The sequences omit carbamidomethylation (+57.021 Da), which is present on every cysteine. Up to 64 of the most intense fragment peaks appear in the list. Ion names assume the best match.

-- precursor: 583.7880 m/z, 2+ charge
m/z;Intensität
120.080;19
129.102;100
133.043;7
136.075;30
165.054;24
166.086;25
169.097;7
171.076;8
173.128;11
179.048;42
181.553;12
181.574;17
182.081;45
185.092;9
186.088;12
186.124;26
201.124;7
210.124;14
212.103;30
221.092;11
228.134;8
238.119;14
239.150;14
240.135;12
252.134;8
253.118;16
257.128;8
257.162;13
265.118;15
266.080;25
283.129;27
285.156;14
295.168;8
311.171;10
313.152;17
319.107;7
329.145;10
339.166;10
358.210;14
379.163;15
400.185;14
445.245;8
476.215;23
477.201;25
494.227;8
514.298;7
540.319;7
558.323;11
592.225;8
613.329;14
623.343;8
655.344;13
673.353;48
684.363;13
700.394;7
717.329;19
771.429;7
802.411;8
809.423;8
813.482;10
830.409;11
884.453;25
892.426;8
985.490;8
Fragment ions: 182.081 (y1), 283.129 (y2), 494.227 (y4), 186.124 (b2), 257.162 (b3), 358.210 (b4), 445.245 (b5), 558.323 (b6), 673.353 (b7), 884.453 (b9), 985.490 (b10), 265.118 (y2-H2O), 379.163 (y3-H2O), 476.215 (y4-H2O), 477.201 (y4-NH3), 592.225 (y5-NH3), 169.097 (b2-NH3), 239.150 (b3-H2O), 240.135 (b3-NH3), 540.319 (b6-H2O), 655.344 (b7-H2O), 313.152 (int PNT), 136.075 (Y immonium)
Best match: GKATSIDPNTY
Match probability: 99%
PTMs: none; Calculated mass: 1165.5615 Da; Precursor mass error: -0.1 ppm; Share of listed intensity explained: 40%; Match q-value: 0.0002; Protein match: Cytoplasmic dynein 1 heavy chain 1 (DYNC1H1, Q14204); Species: Homo sapiens; Neutral mass: 1165.561 Da

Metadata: In terms of species, the sample is from Homo sapiens. Peptides were produced with chymotrypsin as the protease. Data were collected with HCD fragmentation on Orbitrap Eclipse.